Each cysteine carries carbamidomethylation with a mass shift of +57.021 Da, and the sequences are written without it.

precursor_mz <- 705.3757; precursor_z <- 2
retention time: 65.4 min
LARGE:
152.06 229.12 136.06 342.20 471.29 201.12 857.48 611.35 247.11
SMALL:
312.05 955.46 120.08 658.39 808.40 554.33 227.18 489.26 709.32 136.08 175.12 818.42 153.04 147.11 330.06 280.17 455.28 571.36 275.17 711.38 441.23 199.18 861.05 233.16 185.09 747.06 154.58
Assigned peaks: [(147.11, "y1"), (275.17, "y2"), (471.29, "y4"), (709.32, "y6"), (808.40, "y7"), (955.46, "y8"), (229.12, "b2"), (342.20, "b3"), (455.28, "b4"), (554.33, "y5-H3PO4"), (611.35, "y6-H3PO4"), (857.48, "y8-H3PO4"), (201.12, "a2"), (199.18, "int. II-CO"), (227.18, "int. II"), (120.08, "immonium F")]
Peptide: DIIIFVGT[+79.9663]PVQK
Probability: 99%
Alternatives: nothing close
Modifications: phosphorylation on T8; Molecular formula: C63H105N14O20P; Calculated monoisotopic mass: 1408.7367 Da; Error: +0.1 ppm; Share of listed intensity explained: 54%; Source protein: Proliferation marker protein Ki-67 (MKI67, P46013); Position in protein: 1308-1319; Organism: Homo sapiens

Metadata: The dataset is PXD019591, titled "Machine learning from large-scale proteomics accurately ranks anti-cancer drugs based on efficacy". Source organism: Homo sapiens. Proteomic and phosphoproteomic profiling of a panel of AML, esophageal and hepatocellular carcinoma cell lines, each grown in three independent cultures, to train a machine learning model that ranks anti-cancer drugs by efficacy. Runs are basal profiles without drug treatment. Conditions of this sample: material: cancer cell line. The proteins were cleaved with trypsin. Instrument used: Q Exactive Plus. Fragmentation used: HCD.